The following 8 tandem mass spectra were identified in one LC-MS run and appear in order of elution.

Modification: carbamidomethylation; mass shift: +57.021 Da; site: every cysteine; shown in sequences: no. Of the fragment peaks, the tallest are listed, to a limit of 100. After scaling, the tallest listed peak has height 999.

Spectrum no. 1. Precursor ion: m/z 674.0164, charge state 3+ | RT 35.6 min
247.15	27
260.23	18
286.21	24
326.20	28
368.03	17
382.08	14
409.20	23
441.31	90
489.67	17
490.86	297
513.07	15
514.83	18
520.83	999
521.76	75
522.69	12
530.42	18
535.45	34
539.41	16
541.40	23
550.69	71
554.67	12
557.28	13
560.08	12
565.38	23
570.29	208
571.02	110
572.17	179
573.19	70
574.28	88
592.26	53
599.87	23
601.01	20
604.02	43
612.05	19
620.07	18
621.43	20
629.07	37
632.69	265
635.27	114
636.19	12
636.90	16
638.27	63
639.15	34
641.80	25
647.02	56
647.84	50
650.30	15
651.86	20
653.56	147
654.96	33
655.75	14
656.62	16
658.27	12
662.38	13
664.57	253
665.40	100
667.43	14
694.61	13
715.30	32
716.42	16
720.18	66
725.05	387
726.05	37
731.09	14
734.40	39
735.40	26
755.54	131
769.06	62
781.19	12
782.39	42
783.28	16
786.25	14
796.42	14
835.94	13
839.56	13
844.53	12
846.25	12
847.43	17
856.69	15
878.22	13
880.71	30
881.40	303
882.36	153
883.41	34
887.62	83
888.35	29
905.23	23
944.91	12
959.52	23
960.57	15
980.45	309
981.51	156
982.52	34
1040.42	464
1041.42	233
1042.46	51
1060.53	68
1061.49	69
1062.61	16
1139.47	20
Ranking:
1. MDPEVPLVVPEVNPEDLK (prob. 0.99)
Precursor mass error: +1.9 ppm
Assigned peaks: 715.30 is y6 | 1040.42 is y9 +PEV | 520.83 is y9++ | 570.29 is y10++ +V | 725.05 is y13++ +PLV | 887.62 is y16++ +PEV | 247.15 is b2 +MD | 572.17 is b5 +PEV | 782.39 is b7 +PL | 881.40 is b8 +V | 441.31 is b8++ | 980.45 is b9 +V | 490.86 is b9++ | 653.56 is b12++ +PEV | 573.19 is b5 isotope | 716.42 is y6 isotope | 783.28 is b7 isotope | 882.36 is b8 isotope | 981.51 is b9 isotope | 1041.42 is y9 isotope

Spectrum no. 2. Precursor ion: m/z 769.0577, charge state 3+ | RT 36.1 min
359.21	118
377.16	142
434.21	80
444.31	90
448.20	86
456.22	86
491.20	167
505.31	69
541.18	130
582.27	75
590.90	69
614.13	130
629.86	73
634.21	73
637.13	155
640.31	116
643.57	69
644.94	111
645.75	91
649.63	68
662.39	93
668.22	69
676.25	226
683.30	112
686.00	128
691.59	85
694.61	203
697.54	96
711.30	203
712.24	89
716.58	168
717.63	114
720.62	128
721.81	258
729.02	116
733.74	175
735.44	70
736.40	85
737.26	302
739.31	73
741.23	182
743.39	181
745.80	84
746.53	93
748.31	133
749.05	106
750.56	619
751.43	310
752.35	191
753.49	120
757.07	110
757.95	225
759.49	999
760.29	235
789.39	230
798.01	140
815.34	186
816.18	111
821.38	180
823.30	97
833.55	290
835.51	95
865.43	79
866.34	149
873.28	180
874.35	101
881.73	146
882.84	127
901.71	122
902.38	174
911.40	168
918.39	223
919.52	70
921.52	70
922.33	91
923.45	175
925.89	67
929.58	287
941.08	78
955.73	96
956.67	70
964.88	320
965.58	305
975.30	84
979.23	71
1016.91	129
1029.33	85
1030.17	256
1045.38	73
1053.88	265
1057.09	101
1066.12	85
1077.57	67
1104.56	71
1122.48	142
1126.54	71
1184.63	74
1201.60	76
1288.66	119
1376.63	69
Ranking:
1. AALEAAIANNADYVEIDIAETK (prob. 0.90)
Precursor mass error: +1.2 ppm
Assigned peaks: 377.16 is y3 +ETK | 448.20 is y4 +A | 676.25 is y6 +DI | 789.39 is y7 +I | 918.39 is y8 +E | 590.90 is y10++ +YV | 798.01 is y14++ | 833.55 is y15++ +A | 456.22 is b5 | 640.31 is b7 +AI | 711.30 is b8 +A | 1288.66 is b13 | 644.94 is b13++ | 694.61 is b14++ +V | 815.34 is b16++ +EI | 929.58 is b18++ +DI | 964.88 is b19++ +A | 712.24 is b8 isotope | 919.52 is y8 isotope

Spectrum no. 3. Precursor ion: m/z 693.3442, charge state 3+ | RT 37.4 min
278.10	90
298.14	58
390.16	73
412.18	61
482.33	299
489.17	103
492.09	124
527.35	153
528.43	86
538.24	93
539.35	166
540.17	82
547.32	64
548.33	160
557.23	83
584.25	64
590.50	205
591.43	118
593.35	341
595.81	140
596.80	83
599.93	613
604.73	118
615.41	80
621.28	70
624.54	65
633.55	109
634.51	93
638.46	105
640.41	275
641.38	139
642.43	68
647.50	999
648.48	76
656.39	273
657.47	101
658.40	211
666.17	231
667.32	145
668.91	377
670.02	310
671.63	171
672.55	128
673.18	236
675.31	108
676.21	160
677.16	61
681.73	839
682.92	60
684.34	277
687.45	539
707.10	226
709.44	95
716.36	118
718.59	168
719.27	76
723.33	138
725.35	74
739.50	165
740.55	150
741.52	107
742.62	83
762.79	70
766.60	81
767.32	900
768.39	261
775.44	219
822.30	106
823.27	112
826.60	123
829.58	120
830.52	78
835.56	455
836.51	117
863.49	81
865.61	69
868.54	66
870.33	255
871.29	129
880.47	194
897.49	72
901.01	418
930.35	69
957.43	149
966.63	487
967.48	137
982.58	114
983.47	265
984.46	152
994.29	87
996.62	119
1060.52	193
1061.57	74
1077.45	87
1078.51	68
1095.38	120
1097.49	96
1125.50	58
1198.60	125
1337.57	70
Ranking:
1. TPTEQLAEINTITQEMMK (prob. 0.99)
Precursor mass error: +1.7 ppm
Assigned peaks: 278.10 is y2 +MK | 538.24 is y4 +EM | 666.17 is y5 +Q | 767.32 is y6 +T | 880.47 is y7 +I | 1095.38 is y9 +NT | 548.33 is y9++ | 604.73 is y10++ +I | 1337.57 is y11 +E | 557.23 is b5 | 870.33 is b8 +LAE | 983.47 is b9 +I | 1097.49 is b10 +N | 1198.60 is b11 +T | 599.93 is b11++ | 656.39 is b12++ +I | 707.10 is b13++ +T | 835.56 is b15++ +QE | 901.01 is b16++ +M | 966.63 is b17++ +M | 723.33 is b7-H2O | 647.50 is b12-H2O++ | 826.60 is b15-H2O++ | 687.45 is parent-H2O+++ | 768.39 is y6 isotope | 871.29 is b8 isotope | 984.46 is b9 isotope

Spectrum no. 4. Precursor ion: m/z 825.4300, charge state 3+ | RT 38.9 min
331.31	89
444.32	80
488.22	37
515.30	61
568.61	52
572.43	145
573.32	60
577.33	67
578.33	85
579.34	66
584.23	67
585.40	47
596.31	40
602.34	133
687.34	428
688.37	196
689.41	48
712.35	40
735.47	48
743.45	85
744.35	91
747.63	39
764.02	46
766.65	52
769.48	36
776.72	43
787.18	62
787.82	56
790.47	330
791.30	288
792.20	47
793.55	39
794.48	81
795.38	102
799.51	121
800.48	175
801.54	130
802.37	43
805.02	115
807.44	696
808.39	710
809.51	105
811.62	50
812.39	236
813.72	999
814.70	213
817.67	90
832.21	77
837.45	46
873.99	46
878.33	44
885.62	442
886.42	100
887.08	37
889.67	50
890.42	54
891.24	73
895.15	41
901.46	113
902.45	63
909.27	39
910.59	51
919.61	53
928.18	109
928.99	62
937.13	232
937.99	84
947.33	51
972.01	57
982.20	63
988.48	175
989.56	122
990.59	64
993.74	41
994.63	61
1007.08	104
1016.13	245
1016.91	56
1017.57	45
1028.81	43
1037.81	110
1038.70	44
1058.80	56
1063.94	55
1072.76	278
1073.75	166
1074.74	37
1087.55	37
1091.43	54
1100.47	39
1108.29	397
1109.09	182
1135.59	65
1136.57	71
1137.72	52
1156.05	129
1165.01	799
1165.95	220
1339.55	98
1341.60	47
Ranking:
1. ATEVSNPLPSDDLFSTIDGAIAIK (prob. 0.99)
Precursor mass error: +3.8 ppm
Assigned peaks: 331.31 is y3 +AIK | 444.32 is y4 +I | 515.30 is y5 +A | 572.43 is y6 +G | 687.34 is y7 +D | 800.48 is y8 +I | 901.46 is y9 +T | 988.48 is y10 +S | 1135.59 is y11 +F | 937.13 is y18++ | 1037.81 is y20++ +SN | 488.22 is b5 | 602.34 is b6 +N | 812.39 is b8 +PL | 1339.55 is b13 | 744.35 is b14++ +F | 1016.13 is b20++ | 1072.76 is b21++ +I | 1108.29 is b22++ +A | 1165.01 is b23++ +I | 928.18 is y18-H2O++ | 584.23 is b6-H2O | 794.48 is b8-H2O | 795.38 is b8-NH3 | 885.62 is b17-H2O++ | 1007.08 is b20-H2O++ | 573.32 is y6 isotope | 688.37 is y7 isotope | 902.45 is y9 isotope | 989.56 is y10 isotope

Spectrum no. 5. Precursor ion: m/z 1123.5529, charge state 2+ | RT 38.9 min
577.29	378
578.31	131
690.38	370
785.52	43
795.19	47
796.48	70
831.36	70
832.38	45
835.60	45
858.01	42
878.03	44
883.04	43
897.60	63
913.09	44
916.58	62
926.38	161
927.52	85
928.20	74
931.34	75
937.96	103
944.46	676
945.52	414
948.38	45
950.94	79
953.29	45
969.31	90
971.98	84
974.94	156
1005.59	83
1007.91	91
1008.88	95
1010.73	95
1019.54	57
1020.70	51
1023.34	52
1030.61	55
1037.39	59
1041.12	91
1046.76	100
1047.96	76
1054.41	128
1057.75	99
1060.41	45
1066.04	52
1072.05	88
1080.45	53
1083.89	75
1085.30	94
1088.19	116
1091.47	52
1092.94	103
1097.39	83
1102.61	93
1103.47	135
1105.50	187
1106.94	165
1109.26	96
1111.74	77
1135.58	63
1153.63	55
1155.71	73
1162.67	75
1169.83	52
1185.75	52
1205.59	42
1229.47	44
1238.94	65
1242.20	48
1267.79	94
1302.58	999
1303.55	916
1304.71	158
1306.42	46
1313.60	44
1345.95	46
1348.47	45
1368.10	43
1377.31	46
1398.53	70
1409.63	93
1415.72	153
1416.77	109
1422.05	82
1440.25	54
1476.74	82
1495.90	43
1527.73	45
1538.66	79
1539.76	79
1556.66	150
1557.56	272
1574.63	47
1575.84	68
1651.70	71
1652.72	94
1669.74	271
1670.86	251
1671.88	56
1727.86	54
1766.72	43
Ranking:
1. DIEEWSALPAEDTVLPAFSR (prob. 0.90)
Precursor mass error: +0.4 ppm
Assigned peaks: 577.29 is y5 | 690.38 is y6 +L | 1005.59 is y9 +DTV | 1205.59 is y11 +AE | 1302.58 is y12 +P | 1415.72 is y13 +L | 1066.04 is y19++ | 831.36 is b7 | 944.46 is b8 +L | 1556.66 is b14 | 1669.74 is b15 +L | 1766.72 is b16 +P | 926.38 is b8-H2O | 1538.66 is b14-H2O | 1651.70 is b15-H2O | 578.31 is y5 isotope | 832.38 is b7 isotope | 927.52 is b8-H2O isotope | 945.52 is b8 isotope | 1303.55 is y12 isotope | 1416.77 is y13 isotope | 1539.76 is b14-H2O isotope | 1670.86 is b15 isotope

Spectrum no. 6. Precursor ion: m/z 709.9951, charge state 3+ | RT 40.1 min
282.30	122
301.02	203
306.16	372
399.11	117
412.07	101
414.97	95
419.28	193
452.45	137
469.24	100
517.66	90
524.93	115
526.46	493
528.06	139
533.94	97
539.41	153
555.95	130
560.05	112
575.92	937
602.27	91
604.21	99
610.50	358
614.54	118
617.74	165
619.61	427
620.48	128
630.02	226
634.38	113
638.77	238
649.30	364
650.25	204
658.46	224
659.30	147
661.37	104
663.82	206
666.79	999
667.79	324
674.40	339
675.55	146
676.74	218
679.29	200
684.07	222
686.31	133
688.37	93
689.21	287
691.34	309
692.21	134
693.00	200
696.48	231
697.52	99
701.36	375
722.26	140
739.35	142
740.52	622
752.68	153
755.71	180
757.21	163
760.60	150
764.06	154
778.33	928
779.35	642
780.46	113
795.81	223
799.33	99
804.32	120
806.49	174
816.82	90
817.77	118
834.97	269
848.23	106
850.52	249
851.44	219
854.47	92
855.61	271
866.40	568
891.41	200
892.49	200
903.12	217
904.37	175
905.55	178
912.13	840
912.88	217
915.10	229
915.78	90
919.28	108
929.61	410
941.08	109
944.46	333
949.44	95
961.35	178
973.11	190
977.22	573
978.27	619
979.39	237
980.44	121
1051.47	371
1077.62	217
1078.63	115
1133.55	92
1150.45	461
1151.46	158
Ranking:
1. QGDPGSSQFFVSLEDDLMR (prob. 0.99)
Precursor mass error: +2.6 ppm
Assigned peaks: 306.16 is y2 +MR | 419.28 is y3 +L | 649.30 is y5 +DD | 778.33 is y6 +E | 891.41 is y7 +L | 539.41 is y9++ +VS | 686.31 is y11++ +FF | 866.40 is y15++ | 301.02 is b3 +QGD | 757.21 is b8 | 1051.47 is b10 +FF | 526.46 is b10++ | 1150.45 is b11 +V | 575.92 is b11++ | 619.61 is b12++ +S | 740.52 is b14++ +LE | 855.61 is b16++ +DD | 912.13 is b17++ +L | 977.22 is b18++ +M | 610.50 is b12-H2O++ | 666.79 is b13-H2O++ | 650.25 is y5 isotope | 1151.46 is b11 isotope

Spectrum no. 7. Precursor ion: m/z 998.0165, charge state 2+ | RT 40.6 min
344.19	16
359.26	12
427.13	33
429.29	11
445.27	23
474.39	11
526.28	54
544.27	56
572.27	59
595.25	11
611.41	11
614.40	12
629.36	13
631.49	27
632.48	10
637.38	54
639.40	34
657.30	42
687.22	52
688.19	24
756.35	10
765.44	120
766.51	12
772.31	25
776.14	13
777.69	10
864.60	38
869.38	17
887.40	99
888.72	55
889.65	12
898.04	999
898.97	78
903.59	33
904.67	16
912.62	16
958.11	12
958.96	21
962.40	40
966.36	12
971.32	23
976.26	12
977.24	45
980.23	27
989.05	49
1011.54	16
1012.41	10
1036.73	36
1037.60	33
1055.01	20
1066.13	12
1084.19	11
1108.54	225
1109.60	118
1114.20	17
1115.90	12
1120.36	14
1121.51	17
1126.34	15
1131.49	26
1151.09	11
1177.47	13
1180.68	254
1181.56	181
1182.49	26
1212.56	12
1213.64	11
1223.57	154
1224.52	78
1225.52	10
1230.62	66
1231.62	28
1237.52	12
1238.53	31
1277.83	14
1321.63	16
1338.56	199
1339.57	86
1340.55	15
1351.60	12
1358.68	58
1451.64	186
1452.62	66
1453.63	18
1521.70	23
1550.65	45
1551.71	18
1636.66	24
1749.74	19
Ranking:
1. SLPFVLDDPFVQYDLAR (prob. 0.99)
Precursor mass error: +1.8 ppm
Assigned peaks: 637.38 is y5 | 765.44 is y6 +Q | 864.60 is y7 +V | 1108.54 is y9 +PF | 1223.57 is y10 +D | 1338.56 is y11 +D | 1451.64 is y12 +L | 1550.65 is y13 +V | 898.04 is y15++ +PF | 445.27 is b4 | 544.27 is b5 +V | 657.30 is b6 +L | 772.31 is b7 +D | 887.40 is b8 +D | 1131.49 is b10 +PF | 1230.62 is b11 +V | 1358.68 is b12 +Q | 1521.70 is b13 +Y | 1636.66 is b14 +D | 427.13 is b4-H2O | 526.28 is b5-H2O | 639.40 is b6-H2O | 989.05 is parent-H2O++ | 766.51 is y6 isotope | 1109.60 is y9 isotope | 1224.52 is y10 isotope | 1231.62 is b11 isotope | 1339.57 is y11 isotope | 1452.62 is y12 isotope | 1551.71 is y13 isotope

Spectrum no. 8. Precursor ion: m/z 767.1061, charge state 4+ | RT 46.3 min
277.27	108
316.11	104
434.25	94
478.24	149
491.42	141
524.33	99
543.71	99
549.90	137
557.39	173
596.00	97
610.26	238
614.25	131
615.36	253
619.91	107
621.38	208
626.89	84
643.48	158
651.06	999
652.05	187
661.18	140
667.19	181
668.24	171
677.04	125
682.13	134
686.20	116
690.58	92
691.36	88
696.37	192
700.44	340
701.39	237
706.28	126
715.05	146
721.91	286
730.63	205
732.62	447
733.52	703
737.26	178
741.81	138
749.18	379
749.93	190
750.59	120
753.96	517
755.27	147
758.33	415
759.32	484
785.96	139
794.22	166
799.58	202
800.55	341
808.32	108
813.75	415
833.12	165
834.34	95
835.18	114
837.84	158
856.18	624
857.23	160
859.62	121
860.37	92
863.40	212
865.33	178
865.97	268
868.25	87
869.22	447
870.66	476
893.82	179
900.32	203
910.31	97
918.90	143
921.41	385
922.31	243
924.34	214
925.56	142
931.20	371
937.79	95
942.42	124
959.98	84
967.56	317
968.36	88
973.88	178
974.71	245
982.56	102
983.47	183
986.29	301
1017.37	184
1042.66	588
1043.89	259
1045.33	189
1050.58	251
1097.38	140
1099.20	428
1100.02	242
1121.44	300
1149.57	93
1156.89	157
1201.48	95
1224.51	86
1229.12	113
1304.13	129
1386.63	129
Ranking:
1. VAVSAEGDDEQQAVDTLIELIDSGFGEEE (prob. 0.90)
Precursor mass error: +2.2 ppm
Assigned peaks: 277.27 is y2 +EE | 610.26 is y5 +FGE | 667.19 is y6 +G | 869.22 is y8 +DS | 982.56 is y9 +I | 1224.51 is y11 +EL | 557.39 is b6 | 614.25 is b7 +G | 700.44 is b14++ | 758.33 is b15++ +D | 808.32 is b16++ +T | 921.41 is b18++ +LI | 986.29 is b19++ +E | 1042.66 is b20++ +L | 1099.20 is b21++ +I | 1156.89 is b22++ +D | 749.18 is b15-H2O++ | 856.18 is b17-H2O++

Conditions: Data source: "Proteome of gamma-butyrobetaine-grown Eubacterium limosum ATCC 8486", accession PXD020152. Species sampled: Eubacterium limosum. Sample details: strain: ATCC 8486; genome: CP019962.1; material: cells; treatment: gamma-butyrobetaine as growth substrate; dose: 50 mM; medium: defined anaerobic low salt medium. Digestion protease: trypsin. Analysis was carried out on Orbitrap Fusion. Fragment tolerance: 0.5 m/z.